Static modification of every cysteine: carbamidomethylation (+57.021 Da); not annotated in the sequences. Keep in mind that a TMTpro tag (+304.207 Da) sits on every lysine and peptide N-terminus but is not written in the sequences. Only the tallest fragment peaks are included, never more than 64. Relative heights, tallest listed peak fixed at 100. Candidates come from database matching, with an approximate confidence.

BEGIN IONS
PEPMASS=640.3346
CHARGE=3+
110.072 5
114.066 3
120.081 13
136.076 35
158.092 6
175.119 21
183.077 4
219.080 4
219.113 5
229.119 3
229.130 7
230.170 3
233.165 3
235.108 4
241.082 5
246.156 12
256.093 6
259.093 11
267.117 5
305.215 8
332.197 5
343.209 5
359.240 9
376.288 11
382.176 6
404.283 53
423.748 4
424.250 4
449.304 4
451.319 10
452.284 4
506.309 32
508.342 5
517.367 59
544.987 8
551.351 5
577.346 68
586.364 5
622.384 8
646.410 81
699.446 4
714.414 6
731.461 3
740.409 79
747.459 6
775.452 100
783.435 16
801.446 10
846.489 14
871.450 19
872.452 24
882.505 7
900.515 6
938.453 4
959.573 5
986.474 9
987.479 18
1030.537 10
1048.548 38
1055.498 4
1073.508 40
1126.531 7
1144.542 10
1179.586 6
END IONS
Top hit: VIEEASDMYAFIAR
Match confidence: almost certain, 99%
Elemental formula: C80[13C]7H136N18[15N]2O26S
Monoisotopic mass: 1917.9831 Da
Explained intensity: 80%
Bond coverage: 13 of 13
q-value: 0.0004
Protein match: Prolyl endopeptidase (PREP, A0A9F2NVU7)
Protein positions: 689-702
Species: Python bivittatus
Order not shown by the fragments: none
Fragment assignments: immonium F (120.081); immonium Y (136.076); y1-NH3 (158.092); y1 (175.119); int. AF (219.113); y2-NH3 (229.130); int. YA (235.108); int. EE-H2O (241.082); y2 (246.156); int. EE (259.093); tag ion (305.215); int. AFI (332.197); y3 (359.240); a1 (376.288); int. YAF (382.176); b1 (404.283); y4 (506.309); b2 (517.367); y5 (577.346); b3 (646.410); y6 (740.409); a4 (747.459); b4 (775.452); b5 (846.489); y7 (871.450); y8 (986.474); b7-H2O (1030.537); b7 (1048.548); y9-H2O (1055.498); y9 (1073.508); y10-H2O (1126.531); y10 (1144.542); b8 (1179.586)

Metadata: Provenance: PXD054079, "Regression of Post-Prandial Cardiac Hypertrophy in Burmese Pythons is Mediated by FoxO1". The biological source of the sample is Python bivittatus. Sample conditions: material: heart ventricle tissue; mixed: pooled feeding timepoints (TMT multiplex). Digestion enzyme: trypsin. MS/MS acquired on Q Exactive HF-X. Where isotope peaks gave a fragment's charge, it was converted to its singly charged m/z.